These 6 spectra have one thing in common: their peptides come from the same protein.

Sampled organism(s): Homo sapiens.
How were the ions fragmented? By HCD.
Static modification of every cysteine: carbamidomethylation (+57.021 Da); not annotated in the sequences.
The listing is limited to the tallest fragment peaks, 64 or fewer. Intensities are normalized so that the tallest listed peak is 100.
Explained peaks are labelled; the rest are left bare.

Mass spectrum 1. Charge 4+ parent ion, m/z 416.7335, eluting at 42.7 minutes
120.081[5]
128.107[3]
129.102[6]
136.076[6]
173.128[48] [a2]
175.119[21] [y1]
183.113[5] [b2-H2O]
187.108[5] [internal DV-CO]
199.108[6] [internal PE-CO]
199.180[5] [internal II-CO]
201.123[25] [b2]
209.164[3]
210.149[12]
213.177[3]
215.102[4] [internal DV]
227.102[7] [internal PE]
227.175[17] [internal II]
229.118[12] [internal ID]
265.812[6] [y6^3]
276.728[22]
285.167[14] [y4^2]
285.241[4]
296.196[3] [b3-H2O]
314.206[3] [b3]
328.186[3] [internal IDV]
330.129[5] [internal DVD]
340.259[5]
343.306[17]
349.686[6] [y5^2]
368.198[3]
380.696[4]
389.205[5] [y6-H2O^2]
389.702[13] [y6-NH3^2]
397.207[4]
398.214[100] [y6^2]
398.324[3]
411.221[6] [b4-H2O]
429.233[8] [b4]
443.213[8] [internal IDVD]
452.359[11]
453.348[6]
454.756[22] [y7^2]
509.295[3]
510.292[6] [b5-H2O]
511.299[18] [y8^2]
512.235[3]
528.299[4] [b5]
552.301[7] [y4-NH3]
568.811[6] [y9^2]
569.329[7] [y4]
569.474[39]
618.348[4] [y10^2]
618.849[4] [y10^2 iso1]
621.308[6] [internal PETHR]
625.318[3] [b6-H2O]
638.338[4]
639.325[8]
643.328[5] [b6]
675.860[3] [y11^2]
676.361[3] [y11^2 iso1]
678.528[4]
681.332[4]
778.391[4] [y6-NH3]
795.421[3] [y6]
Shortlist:
1. SIIDVDILPETHRR, probability 99%

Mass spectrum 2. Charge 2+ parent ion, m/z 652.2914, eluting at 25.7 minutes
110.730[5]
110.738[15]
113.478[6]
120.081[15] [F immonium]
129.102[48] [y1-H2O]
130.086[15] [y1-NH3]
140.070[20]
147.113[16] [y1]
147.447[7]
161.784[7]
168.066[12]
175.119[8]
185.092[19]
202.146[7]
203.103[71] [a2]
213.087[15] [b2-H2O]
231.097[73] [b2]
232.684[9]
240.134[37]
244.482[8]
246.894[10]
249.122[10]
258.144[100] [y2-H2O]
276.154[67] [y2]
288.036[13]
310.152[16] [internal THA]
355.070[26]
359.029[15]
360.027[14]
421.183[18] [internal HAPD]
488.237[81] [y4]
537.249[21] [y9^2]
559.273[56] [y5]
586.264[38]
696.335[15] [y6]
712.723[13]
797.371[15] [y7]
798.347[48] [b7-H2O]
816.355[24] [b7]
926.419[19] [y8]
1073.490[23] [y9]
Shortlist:
1. TEFETHAPDQ[+0.9840]K, probability 99%

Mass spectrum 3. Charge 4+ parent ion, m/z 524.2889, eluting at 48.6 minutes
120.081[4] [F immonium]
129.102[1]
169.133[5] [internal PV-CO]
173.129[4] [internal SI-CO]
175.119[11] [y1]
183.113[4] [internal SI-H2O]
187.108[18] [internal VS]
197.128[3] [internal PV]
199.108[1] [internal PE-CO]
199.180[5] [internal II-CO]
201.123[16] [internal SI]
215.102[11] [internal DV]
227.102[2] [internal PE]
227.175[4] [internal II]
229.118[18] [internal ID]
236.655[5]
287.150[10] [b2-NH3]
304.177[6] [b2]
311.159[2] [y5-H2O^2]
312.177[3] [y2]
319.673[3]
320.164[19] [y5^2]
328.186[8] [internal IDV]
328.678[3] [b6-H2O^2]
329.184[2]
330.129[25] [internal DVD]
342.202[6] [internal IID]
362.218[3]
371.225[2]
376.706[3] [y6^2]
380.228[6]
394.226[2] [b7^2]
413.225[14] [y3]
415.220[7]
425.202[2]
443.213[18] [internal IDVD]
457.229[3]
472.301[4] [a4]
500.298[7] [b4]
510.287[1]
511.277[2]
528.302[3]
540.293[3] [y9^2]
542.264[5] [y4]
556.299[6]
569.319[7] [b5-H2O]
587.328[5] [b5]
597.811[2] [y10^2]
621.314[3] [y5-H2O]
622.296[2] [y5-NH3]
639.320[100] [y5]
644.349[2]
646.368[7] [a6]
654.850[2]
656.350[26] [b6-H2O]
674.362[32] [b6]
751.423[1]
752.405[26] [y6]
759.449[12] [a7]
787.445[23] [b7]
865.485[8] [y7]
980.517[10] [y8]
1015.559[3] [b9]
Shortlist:
1. FRPVSSIIDVDILPETHR, probability 99%

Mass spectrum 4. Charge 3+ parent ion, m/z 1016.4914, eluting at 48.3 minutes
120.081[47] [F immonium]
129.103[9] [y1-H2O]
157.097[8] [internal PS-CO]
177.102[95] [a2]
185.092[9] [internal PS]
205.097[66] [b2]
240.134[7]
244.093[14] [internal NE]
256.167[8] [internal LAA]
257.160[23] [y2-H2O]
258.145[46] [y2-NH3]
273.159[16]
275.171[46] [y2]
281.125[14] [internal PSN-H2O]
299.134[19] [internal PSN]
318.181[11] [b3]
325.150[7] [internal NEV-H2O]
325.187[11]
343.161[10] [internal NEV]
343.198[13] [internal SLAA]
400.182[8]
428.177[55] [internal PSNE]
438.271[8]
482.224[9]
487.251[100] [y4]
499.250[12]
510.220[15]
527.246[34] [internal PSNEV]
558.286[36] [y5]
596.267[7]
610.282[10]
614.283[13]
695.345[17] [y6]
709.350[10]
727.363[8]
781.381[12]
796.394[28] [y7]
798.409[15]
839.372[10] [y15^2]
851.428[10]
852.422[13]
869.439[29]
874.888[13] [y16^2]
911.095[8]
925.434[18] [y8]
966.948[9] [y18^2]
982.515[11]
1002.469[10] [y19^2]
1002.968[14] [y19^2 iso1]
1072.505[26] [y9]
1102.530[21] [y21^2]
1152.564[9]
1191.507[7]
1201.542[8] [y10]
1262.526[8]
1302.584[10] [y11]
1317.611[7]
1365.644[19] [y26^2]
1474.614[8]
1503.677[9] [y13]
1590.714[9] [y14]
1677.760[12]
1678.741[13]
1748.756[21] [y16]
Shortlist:
1. GFIPSNEVSLAAIASSSNTEFETHAPDQK, probability 99%

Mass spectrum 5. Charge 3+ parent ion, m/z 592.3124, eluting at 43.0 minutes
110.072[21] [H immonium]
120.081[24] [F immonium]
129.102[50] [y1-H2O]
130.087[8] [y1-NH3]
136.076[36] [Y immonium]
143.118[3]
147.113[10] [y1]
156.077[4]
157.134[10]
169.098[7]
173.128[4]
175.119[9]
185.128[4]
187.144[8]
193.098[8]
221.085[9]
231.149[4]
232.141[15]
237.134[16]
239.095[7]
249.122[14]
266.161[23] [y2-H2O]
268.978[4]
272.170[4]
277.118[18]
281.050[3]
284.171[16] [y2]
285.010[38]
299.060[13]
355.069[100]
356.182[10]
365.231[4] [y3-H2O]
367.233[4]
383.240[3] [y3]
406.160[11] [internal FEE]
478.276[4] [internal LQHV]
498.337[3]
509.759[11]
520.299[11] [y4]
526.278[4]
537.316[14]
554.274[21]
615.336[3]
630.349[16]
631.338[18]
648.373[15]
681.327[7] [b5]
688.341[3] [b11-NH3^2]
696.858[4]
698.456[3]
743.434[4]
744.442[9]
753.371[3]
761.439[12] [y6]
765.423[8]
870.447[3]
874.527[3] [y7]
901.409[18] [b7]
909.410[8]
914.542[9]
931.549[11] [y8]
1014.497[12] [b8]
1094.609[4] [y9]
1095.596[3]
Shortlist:
1. KFEEFYGLLQHVHK, probability 99%

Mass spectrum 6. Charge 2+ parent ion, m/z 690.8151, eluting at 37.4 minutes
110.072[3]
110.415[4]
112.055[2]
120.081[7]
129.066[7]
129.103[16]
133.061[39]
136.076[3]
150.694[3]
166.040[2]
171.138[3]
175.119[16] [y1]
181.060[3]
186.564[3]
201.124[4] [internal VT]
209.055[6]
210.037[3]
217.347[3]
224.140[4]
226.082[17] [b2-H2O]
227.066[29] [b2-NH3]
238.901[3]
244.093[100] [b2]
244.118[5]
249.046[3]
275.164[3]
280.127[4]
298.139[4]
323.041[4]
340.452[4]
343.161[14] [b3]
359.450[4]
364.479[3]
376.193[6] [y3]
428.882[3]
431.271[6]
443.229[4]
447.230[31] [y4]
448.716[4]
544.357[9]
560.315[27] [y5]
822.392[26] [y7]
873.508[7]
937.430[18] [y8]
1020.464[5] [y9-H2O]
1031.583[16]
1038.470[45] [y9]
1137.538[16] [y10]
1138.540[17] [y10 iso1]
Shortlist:
1. DQVTDMMIANSR, probability 99%

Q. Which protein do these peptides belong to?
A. Partitioning defective 6 homolog beta (PARD6B, Q9BYG5).

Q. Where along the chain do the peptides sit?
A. KFEEFYGLLQHVHK (39-52), FRPVSSIIDVDILPETHR (139-156), SIIDVDILPETHRR (144-157), DQVTDMMIANSR (229-240), GFIPSNEVSLAAIASSSNTEFETHAPDQK (333-361), TEFETHAPDQK (351-361).

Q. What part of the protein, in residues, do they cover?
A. The peptides cover 74 of the 372 residues, i.e. 20%.